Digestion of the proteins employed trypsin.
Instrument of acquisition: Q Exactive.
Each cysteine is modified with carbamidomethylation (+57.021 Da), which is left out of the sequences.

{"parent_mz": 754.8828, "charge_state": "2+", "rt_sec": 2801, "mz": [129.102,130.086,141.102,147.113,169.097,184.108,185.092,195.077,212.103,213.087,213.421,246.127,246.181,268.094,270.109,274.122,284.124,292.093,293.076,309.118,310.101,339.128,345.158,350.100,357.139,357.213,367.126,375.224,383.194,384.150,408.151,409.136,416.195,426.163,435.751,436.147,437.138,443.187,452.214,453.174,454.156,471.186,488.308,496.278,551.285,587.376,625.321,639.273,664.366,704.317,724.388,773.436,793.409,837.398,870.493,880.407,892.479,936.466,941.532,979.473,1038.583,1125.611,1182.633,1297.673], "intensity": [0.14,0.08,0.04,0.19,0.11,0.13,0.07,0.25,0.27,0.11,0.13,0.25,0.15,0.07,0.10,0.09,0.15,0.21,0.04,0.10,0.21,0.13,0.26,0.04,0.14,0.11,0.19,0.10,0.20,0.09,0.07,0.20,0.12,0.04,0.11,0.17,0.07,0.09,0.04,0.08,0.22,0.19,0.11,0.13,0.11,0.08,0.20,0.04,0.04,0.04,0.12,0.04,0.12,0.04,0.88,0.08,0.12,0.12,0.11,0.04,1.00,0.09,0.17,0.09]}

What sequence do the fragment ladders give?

In neutral form, the 2+ precursor at m/z 754.8828 has a mass of 1507.751 Da.

The y series goes from the C-terminus, and its starting value is water plus a proton (19.018):
y1 147.113: +128.095 = K
y2 246.181: +99.068 = V
y3 375.224: +129.043 = E
y4 488.308: +113.084 = L/I
y5 587.376: +99.068 = V
y(n) 773.436: +186.060 = a gap that could be W, or A + D, or E + G
y(n) 870.493: +97.057 = P
y(n) 941.532: +71.039 = A
y(n) 1038.583: +97.051 = P
y(n) 1125.611: +87.028 = S
y(n) 1182.633: +57.022 = G
y(n) 1297.673: +115.040 = D
Taking the last y ion from MH+ leaves 211.09 = a gap that could be N + P

b ions: N-terminus first, starting mass one proton (1.007):
b2 212.103: +211.096 = a gap that could be N + P
b4 384.150: +172.047 = a gap that could be D + G
b5 471.186: +87.036 = S
b7 639.273: +168.087 = a gap that could be A + P

So far the sequence reads <211.096>DGSPAP<186.060>VLEVK, with masses in place of the unread parts. L stands for leucine or isoleucine, which have the same mass.

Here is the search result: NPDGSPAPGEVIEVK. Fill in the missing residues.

211.096 = NP (calculated 211.096)
186.060 = GE (calculated 186.064)
Whole peptide: calculated 1507.752 Da, measured 1507.751.

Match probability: 0.99
Fragment annotation: y1 = 147.113; y2 = 246.181; y3 = 375.224; y4 = 488.308; y5 = 587.376; y7 = 773.436; y8 = 870.493; y8^2 = 435.751; y9 = 941.532; y10 = 1038.583; y11 = 1125.611; y12 = 1182.633; y13 = 1297.673; b2 = 212.103; b4 = 384.150; b5 = 471.186; b7 = 639.273; y1-H2O = 129.102; y1-NH3 = 130.086; y3-H2O = 357.213; b2-NH3 = 195.077; b3-H2O = 309.118; b3-NH3 = 310.101; b4-NH3 = 367.126; b5-H2O = 453.174; b5-NH3 = 454.156; a2 = 184.108; a5 = 443.187; internal-PA-CO = 141.102; internal-PA = 169.097; internal-SP = 185.092; internal-PD = 213.087; internal-PDG = 270.109; internal-PGE = 284.124; internal-PDGS = 357.139; internal-PGEV = 383.194; internal-PAPGE = 452.214; internal-PGEVI = 496.278; internal-PAPGEV = 551.285; internal-PGEVIE = 625.321